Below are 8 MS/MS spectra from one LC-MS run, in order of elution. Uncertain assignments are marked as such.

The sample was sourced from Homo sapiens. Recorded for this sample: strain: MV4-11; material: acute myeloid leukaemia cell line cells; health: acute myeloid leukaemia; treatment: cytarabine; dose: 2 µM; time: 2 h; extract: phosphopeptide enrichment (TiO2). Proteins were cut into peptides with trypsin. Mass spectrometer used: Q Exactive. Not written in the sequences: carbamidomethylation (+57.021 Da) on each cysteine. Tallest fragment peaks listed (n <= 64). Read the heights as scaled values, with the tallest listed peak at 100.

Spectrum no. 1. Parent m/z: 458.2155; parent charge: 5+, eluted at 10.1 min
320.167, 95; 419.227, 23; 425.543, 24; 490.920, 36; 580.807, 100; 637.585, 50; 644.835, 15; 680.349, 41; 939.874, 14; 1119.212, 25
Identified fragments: 419.227 [y7++] | 580.807 [y10++] | 644.835 [y11++] | 680.349 [y12++]
Proposed peptide: RYS(ph)PESQAQSVHHQRPGSR [medium]; RY(ph)SPESQAQSVHHQRPGSR [very low]; RYSPES(ph)QAQSVHHQRPGSR [very low]
Localization is not certain.
Neutral mass: 2286.041 Da

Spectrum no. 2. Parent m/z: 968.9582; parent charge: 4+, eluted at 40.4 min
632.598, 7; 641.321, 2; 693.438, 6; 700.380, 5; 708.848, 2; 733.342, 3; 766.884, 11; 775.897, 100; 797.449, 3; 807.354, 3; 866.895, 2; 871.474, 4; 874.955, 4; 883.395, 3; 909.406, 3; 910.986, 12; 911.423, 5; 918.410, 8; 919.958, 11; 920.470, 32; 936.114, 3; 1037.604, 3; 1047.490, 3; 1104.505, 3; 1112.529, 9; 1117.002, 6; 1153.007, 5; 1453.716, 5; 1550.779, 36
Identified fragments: 797.449 [y8+] | 1453.716 [y15+] | 1550.779 [y16+] | 775.897 [y16++] | 766.884 [y16-H2O++] | 918.410 [b16-NH3++] | 1117.002 [b20-H2O++] | 1112.529 [b21-H3PO4++] | 1153.007 [b21-NH3++]
Proposed peptide: QRTSSVVEEHFQASVS(ph)PTEAAPPATGDQSPGLGTQPK with an M+1 precursor [very low]; QRTSSVVEEHFQAS(ph)VSPTEAAPPATGDQSPGLGTQPK with an M+1 precursor [very low]; QRTSS(ph)VVEEHFQASVSPTEAAPPATGDQSPGLGTQPK with an M+1 precursor [very low]; QRTS(ph)SVVEEHFQASVSPTEAAPPATGDQSPGLGTQPK with an M+1 precursor [very low]
Localization is not certain.
Neutral mass: 3871.804 Da (M+1 peak)

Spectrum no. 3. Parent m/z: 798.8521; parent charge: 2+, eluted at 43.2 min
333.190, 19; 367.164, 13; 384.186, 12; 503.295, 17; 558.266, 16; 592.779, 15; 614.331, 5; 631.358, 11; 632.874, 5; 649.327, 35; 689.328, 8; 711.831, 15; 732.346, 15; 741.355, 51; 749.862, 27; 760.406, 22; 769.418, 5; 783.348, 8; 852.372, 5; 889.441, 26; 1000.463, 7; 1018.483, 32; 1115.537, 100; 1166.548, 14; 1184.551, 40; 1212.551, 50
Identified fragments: 333.190 [y2+] | 503.295 [y4+] | 631.358 [y5+] | 760.406 [y6+] | 889.441 [y7+] | 1018.483 [y8+] | 1115.537 [y9+] | 558.266 [y9++] | 614.331 [y5-NH3+] | 1000.463 [y8-H2O+] | 1184.551 [y10-H3PO4+] | 592.779 [y10-H3PO4++] | 649.327 [y11-H3PO4++] | 384.186 [b4-H3PO4+] | 1166.548 [b11-H3PO4+] | 749.862 [p-H3PO4++]
Proposed peptide: SNLS(ph)PEEEQGLWK [high]
Neutral mass: 1595.690 Da; Cleavage: one end was not made by the enzyme

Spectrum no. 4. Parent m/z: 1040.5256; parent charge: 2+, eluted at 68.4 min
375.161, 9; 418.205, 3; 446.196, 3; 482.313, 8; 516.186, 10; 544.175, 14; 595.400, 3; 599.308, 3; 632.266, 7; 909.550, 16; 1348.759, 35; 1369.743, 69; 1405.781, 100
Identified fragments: 482.313 [y4+] | 595.400 [y5+] | 909.550 [y9+] | 1348.759 [y13+] | 1405.781 [y14+] | 544.175 [b5-H2O+]
Proposed peptide: EPS(ph)PALGPNLDGSGLLPRPI [fairly high]
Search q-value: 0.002; Neutral mass: 2079.037 Da; Cleavage: one end was not made by the enzyme

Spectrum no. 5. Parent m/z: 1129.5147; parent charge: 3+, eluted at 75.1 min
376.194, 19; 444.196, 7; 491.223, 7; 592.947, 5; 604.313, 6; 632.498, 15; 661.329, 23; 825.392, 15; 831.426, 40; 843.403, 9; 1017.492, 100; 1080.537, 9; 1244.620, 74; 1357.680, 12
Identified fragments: 376.194 [y3+] | 491.223 [y4+] | 604.313 [y5+] | 661.329 [y6+] | 831.426 [y8+] | 1017.492 [y10+] | 1244.620 [y12+]
Proposed peptide: NTPSM(ox)QALGES(ph)PESSSSELLNLGEGLGLDSNR with an M+1 precursor [very low]; NT(ph)PSM(ox)QALGESPESSSSELLNLGEGLGLDSNR with an M+1 precursor [very low]; NTPS(ph)M(ox)QALGESPESSSSELLNLGEGLGLDSNR with an M+1 precursor [very low]; NTPSM(ox)QALGESPESSSS(ph)ELLNLGEGLGLDSNR with an M+1 precursor [very low]
Localization is not certain.
Neutral mass: 3385.522 Da (M+1 peak)

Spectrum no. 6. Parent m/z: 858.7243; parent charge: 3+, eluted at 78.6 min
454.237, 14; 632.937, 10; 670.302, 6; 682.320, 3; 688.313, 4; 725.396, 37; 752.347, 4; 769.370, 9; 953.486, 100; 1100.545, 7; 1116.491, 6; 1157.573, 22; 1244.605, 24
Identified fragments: 725.396 [y6+] | 953.486 [y8+] | 1100.545 [y9+] | 1157.573 [y10+] | 1244.605 [y11+] | 688.313 [b6+] | 670.302 [b6-H2O+] | 769.370 [b7-H2O+] | 682.320 [int PMPQLD]
Proposed peptide: QTEVETVM(ox)S(ph)EVSGFPMPQLDPR with an M+1 precursor [medium]; QTEVET(ph)VM(ox)SEVSGFPMPQLDPR with an M+1 precursor [very low]; QT(ph)EVETVM(ox)SEVSGFPMPQLDPR with an M+1 precursor [very low]
Localization is not certain.
Neutral mass: 2573.151 Da (M+1 peak)

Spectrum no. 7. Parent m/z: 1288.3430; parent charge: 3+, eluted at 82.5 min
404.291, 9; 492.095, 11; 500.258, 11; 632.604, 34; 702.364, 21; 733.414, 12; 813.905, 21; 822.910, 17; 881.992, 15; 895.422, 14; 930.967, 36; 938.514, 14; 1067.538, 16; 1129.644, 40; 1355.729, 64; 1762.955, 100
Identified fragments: 733.414 [y7+] | 1129.644 [y11+] | 1355.729 [y13+] | 930.967 [y17++] | 1067.538 [b11+] | 1762.955 [y17-H3PO4+] | 881.992 [y17-H3PO4++] | 938.514 [y18-H3PO4++]
Proposed peptide: ESGLLPVGGQEPPAAATSLLLPIQS(ph)PEPSVITSSPLTK with an M+1 precursor [low]
Neutral mass: 3862.007 Da (M+1 peak)

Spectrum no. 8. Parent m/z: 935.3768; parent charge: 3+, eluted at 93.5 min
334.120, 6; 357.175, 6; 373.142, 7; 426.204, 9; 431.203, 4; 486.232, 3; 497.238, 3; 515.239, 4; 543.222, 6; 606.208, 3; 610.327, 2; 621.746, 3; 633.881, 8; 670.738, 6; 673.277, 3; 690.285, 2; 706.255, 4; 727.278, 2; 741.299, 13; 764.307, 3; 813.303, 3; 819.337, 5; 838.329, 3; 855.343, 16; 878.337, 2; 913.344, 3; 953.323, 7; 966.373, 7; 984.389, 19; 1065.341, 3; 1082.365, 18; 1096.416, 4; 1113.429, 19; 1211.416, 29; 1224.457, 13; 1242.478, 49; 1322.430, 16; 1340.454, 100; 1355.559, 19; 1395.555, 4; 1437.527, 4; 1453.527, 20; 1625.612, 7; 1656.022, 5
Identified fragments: 953.323 [b9+] | 1082.365 [b10+] | 1211.416 [b11+] | 1340.454 [b12+] | 1453.527 [b13+] | 1625.612 [b15+] | 515.239 [y5-H2O+] | 741.299 [b8-H3PO4+] | 855.343 [b9-H3PO4+] | 984.389 [b10-H3PO4+] | 1065.341 [b10-NH3+] | 1113.429 [b11-H3PO4+] | 1242.478 [b12-H3PO4+] | 1322.430 [b12-H2O+] | 1355.559 [b13-H3PO4+] | 357.175 [int LDQ]
Proposed peptide: ALGGEDS(ph)ENEEELGDEAMMALDQSLA [fairly high]
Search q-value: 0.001; Neutral mass: 2803.109 Da; Cleavage: one end was not made by the enzyme